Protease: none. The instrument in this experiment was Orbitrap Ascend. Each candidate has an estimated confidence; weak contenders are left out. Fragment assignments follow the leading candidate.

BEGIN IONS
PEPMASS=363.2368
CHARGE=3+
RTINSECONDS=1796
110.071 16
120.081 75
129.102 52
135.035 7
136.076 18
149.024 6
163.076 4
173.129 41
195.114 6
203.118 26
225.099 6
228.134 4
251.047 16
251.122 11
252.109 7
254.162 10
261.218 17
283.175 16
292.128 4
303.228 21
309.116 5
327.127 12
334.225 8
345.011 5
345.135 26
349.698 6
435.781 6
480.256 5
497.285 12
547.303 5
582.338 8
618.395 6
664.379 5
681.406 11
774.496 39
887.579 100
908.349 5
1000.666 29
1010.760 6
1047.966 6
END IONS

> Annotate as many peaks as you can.
a2 (173.129) | y8+++ (334.225) | y7-NH3++ (435.781) | y5 (618.395) | y6 (774.496) | y7 (887.579) | y8 (1000.666)

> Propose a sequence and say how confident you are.
SLIRKTRTI
How sure: probable, 95%
Runners-up: none in contention